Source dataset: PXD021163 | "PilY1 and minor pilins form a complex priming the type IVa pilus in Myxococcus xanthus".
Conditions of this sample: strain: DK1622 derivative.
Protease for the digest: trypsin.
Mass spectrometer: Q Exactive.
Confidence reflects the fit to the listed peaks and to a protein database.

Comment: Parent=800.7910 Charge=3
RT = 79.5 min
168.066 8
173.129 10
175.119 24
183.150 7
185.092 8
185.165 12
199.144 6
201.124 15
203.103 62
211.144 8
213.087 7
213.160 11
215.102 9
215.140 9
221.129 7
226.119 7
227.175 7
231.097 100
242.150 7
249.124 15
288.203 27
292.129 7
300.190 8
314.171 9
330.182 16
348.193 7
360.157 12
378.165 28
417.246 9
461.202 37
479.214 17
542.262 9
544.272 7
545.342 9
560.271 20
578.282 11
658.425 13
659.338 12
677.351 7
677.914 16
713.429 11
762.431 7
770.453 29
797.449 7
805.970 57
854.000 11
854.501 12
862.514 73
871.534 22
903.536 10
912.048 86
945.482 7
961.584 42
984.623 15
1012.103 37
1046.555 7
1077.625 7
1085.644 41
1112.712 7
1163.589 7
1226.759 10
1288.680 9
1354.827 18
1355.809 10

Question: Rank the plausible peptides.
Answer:
1) TEFTVVLANAGANKINVIKEIR (99%)

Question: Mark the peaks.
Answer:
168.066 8 [unassigned]
173.129 10 [int TV-CO]
175.119 24 [y1]
183.150 7 [unassigned]
185.092 8 [unassigned]
185.165 12 [int VL-CO]
199.144 6 [int VV]
201.124 15 [int TV]
203.103 62 [a2]
211.144 8 [unassigned]
213.087 7 [b2-H2O]
213.160 11 [int VL]
215.102 9 [unassigned]
215.140 9 [unassigned]
221.129 7 [int FT-CO]
226.119 7 [unassigned]
227.175 7 [unassigned]
231.097 100 [b2]
242.150 7 [unassigned]
249.124 15 [int FT]
288.203 27 [y2]
292.129 7 [unassigned]
300.190 8 [int TVV]
314.171 9 [unassigned]
330.182 16 [int FTV-H2O]
348.193 7 [int FTV]
360.157 12 [b3-H2O]
378.165 28 [b3]
417.246 9 [y3]
461.202 37 [b4-H2O]
479.214 17 [b4]
542.262 9 [unassigned]
544.272 7 [unassigned]
545.342 9 [y4]
560.271 20 [b5-H2O]
578.282 11 [b5]
658.425 13 [y5]
659.338 12 [b6-H2O]
677.351 7 [b6]
677.914 16 [y12²⁺]
713.429 11 [y13²⁺]
762.431 7 [unassigned]
770.453 29 [y14²⁺]
797.449 7 [y15-NH3²⁺]
805.970 57 [y15²⁺]
854.000 11 [y16-NH3²⁺]
854.501 12 [y7-NH3]
862.514 73 [y16²⁺]
871.534 22 [y7]
903.536 10 [y17-NH3²⁺]
912.048 86 [y17²⁺]
945.482 7 [unassigned]
961.584 42 [y18²⁺]
984.623 15 [y8]
1012.103 37 [y19²⁺]
1046.555 7 [b10]
1077.625 7 [unassigned]
1085.644 41 [y20²⁺]
1112.712 7 [y9]
1163.589 7 [unassigned]
1226.759 10 [y10]
1288.680 9 [unassigned]
1354.827 18 [y12]
1355.809 10 [unassigned]

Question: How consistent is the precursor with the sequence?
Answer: -1.0 ppm, based on a calculated m/z of 800.7918.